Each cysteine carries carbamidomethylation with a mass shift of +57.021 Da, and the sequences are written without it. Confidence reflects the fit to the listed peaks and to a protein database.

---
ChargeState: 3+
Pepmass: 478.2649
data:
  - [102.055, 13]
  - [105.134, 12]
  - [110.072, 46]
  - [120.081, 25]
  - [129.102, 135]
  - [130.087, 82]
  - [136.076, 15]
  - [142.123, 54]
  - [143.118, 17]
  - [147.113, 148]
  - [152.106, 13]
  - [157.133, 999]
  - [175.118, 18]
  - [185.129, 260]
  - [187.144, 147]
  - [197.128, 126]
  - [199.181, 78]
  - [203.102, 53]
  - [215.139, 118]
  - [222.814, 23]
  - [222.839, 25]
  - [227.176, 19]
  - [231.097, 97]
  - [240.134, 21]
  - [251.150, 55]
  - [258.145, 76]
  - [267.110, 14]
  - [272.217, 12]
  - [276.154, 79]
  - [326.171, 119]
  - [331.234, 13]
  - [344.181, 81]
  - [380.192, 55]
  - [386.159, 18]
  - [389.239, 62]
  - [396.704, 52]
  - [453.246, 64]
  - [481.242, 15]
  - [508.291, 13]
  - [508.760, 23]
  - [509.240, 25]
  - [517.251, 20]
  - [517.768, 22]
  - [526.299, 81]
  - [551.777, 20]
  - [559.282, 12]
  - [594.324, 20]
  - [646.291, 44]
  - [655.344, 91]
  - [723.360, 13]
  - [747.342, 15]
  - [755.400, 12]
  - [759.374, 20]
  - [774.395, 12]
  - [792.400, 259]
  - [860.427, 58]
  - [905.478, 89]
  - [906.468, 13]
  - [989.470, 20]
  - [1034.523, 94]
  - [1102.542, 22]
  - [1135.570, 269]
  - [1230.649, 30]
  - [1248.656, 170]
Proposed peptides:
* ALLTEIHEHLEK (99%)
Mods: none
Molecular formula: C64H105N17O20
Calculated monoisotopic mass: 1431.7722 Da
Precursor error: +0.5 ppm
Intensity explained: 88%
Backbone bonds with an ion: 10 of 11
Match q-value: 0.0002
Order taken from the database: A1-L2
Ion assignments: imm E (102.055), imm H (110.072), y1-H2O (129.102), y1-NH3 (130.087), y1 (147.113), a2 (157.133), b2 (185.129), int LT-CO (187.144), int LT-H2O (197.128), int LL-CO (199.181), int TE-CO (203.102), int LT (215.139), int LL (227.176), int TE (231.097), int IH (251.150), y2-H2O (258.145), int HE (267.110), y2 (276.154), int LTE-H2O (326.171), int LTE (344.181), int EIH (380.192), y3 (389.239), y6++ (396.704), y7++ (453.246), int TEIH (481.242), y4-H2O (508.291), y8-H2O++ (508.760), int IHEH (517.251), y8++ (517.768), y4 (526.299), y9-H2O++ (559.282), y5 (655.344), y6-H2O (774.395), y6 (792.400), y7 (905.478), y8 (1034.523), y9 (1135.570), y10-H2O (1230.649), y10 (1248.656)

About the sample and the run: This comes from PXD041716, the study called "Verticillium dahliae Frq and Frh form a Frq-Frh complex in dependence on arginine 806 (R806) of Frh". The sample comes from Verticillium dahliae JR2. The sample: strain: JR2; material: mycelium; medium: simulated xylem medium; time: 2 days; extract: GFP pull-down eluate. Peptides were generated by digestion with trypsin. The instrument in this experiment was Q Exactive HF. Fragments with a clear isotope pattern were recalculated as singly charged ions.